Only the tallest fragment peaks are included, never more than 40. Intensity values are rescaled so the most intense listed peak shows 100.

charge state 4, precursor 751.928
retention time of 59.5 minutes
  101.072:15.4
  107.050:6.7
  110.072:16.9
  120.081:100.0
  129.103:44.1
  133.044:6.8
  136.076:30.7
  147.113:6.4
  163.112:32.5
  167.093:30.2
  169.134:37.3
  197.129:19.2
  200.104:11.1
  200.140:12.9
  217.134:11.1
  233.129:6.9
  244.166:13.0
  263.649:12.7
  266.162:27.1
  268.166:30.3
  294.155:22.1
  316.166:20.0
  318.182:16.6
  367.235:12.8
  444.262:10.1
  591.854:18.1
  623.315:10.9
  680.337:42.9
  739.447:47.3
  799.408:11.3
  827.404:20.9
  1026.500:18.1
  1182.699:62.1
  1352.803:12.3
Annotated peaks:
y(7): 739.447
y(11): 1182.699
y(11)²⁺: 591.854
y(13): 1352.803
b(2): 294.155
b(5): 623.315
b(6): 680.337
b(7): 827.404
b(9): 1026.500
a(1): 167.093
a(2): 266.162
a(7): 799.408
int. PV-CO: 169.134
int. PV: 197.129
int. AQ: 200.104
int. AK: 200.140
int. PVA: 268.166
int. PFA: 316.166
int. AVF: 318.182
int. PVAV: 367.235
int. PFAK: 444.262
Q immonium: 101.072
H immonium: 110.072
F immonium: 120.081
Peptide matches:
1. H[Carbamidomethyl]VSLEGFAQPVAVFLGIPFAKPPLGSLR	very low, 20%
2. [Carbamidomethyl]-HVSLEGFAQPVAVFLGIPFAKPPLGSLR	very low, 20%
The fragments leave the site open.

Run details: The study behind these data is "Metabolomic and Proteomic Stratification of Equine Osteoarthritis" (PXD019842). The sample material stems from Equus caballus. Recorded for this sample: material: synovial fluid; extract: native (no depletion). The enzyme used for digestion was trypsin. Instrument | Q Exactive.